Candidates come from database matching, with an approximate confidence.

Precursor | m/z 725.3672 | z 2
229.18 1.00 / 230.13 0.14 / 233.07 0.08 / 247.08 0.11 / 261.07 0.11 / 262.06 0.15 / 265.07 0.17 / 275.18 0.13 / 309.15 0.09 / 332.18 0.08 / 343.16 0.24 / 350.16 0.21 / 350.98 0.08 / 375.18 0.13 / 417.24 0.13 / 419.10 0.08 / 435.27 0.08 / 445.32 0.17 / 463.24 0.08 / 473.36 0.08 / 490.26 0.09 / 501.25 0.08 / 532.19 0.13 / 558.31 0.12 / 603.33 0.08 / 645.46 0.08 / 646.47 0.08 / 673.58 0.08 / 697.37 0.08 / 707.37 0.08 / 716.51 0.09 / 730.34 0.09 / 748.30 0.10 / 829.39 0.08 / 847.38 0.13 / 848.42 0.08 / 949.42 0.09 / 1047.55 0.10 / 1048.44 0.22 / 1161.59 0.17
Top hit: EYGLIDGVIM[+15.9949]NPL (very high)
Modifications: oxidation on M10; Chemical formula: C65H104N14O21S; Theoretical neutral mass: 1448.7221 Da; Error: -1.6 ppm; Explained intensity: 56%; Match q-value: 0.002; Specificity: one end was not made by the enzyme; Residues the ladder does not order: E1-G3, I5-G7, P12-L13
Peak labels: y2 = 229.18, y3 = 343.16, b3 = 350.16, b4-H2O = 445.32, a2 = 265.07, b8 = 847.38, b2-H2O = 275.18, b5-H2O = 558.31, b7 = 748.30, b7-H2O = 730.34, y4 = 490.26, precursor-H2O^2 = 716.51, b8-H2O = 829.39, y5 = 603.33, b3-H2O = 332.18, b4 = 463.24, a4 = 435.27, b8 M+1 = 848.42

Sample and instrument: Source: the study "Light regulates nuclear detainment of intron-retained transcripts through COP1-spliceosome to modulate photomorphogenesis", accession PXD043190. The material is from Arabidopsis thaliana. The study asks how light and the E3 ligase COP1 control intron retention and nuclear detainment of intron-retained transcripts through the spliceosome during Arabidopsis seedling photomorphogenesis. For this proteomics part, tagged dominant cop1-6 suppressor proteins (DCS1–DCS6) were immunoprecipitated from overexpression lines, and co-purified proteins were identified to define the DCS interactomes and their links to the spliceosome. Experimental condition: genotype: DCS6 overexpression (YFP tag); treatment: immunoprecipitation bait DCS6 (YFP tag). The protein sample was treated with trypsin for digestion. Peptides were fragmented with HCD and the spectra were recorded on Orbitrap Fusion. Fragments were measured at unit resolution, so match them within 0.5 m/z.